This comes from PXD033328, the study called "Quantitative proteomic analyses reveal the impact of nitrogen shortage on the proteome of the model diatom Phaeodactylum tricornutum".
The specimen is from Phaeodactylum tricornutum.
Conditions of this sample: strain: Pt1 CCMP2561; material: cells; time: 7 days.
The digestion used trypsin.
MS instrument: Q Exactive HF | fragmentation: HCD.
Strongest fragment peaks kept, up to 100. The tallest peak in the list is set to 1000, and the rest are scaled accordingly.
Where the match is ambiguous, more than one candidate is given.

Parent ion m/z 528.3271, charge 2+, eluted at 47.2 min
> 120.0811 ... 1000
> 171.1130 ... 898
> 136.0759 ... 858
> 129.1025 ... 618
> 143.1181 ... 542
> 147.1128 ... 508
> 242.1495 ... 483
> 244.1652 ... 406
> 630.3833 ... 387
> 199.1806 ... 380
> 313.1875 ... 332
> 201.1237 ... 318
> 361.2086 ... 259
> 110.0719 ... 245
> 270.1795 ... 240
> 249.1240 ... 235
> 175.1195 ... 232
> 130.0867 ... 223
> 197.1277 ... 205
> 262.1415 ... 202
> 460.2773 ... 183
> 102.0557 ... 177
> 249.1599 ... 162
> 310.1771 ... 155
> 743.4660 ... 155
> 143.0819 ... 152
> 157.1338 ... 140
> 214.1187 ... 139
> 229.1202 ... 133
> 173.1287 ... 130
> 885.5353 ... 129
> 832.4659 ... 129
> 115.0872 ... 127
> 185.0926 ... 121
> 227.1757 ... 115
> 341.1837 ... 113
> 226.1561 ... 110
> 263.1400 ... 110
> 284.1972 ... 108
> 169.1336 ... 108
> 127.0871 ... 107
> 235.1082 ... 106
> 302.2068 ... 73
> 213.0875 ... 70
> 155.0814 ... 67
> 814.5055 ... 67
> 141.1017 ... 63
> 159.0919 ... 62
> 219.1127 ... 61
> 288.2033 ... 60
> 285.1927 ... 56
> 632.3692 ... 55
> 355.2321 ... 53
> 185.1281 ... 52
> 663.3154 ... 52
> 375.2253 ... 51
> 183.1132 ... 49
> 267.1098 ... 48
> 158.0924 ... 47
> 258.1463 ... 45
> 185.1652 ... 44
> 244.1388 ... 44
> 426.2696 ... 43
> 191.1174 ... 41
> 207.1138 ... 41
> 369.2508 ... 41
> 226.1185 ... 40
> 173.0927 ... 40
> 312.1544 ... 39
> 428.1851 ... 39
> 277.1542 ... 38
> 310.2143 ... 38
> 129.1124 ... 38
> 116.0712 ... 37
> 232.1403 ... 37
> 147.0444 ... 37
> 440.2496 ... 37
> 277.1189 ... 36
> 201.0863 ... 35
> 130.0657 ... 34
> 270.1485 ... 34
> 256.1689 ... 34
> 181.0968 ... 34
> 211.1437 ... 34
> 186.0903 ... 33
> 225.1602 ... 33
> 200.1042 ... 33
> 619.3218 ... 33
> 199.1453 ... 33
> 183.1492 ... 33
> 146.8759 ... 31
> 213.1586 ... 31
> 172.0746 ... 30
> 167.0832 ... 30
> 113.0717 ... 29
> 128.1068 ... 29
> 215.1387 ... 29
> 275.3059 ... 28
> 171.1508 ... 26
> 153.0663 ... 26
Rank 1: VAAAIGIVVDK
Chance of being right: 0.99
Mods: none | Formula: C48H86N12O14 | Share of listed intensity explained: 41% | Backbone bonds with an ion: 8 of 10 | Measured neutral mass: 1054.640 Da | Order not fixed by the main ion series: V1-A2, G6-I7
Explained peaks:
ion	m/z
y1 +K	147.11
y2 +D	262.14
y3 +V	361.21
y4 +V	460.28
y6 +GI	630.38
y7 +I	743.47
y8 +A	814.51
y9 +A	885.54
b2 +VA	171.11
b3 +A	242.15
b4 +A	313.19
b5 +I	426.27
y1-18	129.10
y1-17	130.09
a2	143.12
a4	285.19
internal AAA	214.12
internal GIV	270.18
internal IGI	284.20
internal AIGI	355.23
internal GIVV	369.25